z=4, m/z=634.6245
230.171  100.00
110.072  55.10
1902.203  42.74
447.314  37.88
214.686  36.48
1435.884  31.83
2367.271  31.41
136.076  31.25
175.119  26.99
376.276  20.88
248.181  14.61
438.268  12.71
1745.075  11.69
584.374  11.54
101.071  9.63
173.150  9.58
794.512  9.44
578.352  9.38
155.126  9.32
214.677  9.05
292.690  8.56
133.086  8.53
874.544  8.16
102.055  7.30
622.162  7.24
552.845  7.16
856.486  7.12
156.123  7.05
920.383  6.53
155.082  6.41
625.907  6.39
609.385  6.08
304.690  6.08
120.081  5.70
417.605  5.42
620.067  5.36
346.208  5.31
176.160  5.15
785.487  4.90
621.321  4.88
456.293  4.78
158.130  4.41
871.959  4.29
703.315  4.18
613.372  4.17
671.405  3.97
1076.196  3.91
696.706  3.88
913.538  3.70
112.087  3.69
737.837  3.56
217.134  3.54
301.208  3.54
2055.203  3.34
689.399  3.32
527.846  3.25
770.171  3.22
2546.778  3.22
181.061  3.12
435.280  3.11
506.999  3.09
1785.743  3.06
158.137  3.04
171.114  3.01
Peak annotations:
110.072: H immonium
120.081: F immonium
230.171: tag ion
292.690: y3 2+
301.208: b1
304.690: b4 2+
346.208: b5-H2O 2+
376.276: y1
417.605: b8 3+
438.268: b2
447.314: y2
584.374: y3
625.907: b8 2+
671.405: y4
856.486: y7
1435.884: b10
Assignment: (tmt)-AHLGTALK(tmt)ANPFGGASHAK(tmt)
How sure: firm, 99%
Calculated mass: 2534.4690 Da
Error: -0.0 ppm
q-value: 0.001
Protein match: Small ribosomal subunit protein uS12 (RPS23, P62266)
Stretches of unproven order: L3-G4, T5-K8, A9-N10, P11-F12, G13-A15

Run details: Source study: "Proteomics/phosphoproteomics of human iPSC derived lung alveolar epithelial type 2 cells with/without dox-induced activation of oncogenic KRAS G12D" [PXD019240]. Species: Homo sapiens. Experimental condition: strain: iPSC line with NKX2-1 GFP and SFTPC tdTomato reporters; material: iPSC-derived alveolar epithelial type 2 cells; genotype: doxycycline-inducible KRAS G12D in AAVS1; extract: whole proteome; tmt mix: doxycycline vs vehicle. The enzyme used for digestion was trypsin. Acquired on Q Exactive HF-X. Charge deconvolution was applied to those fragments whose charge was readable.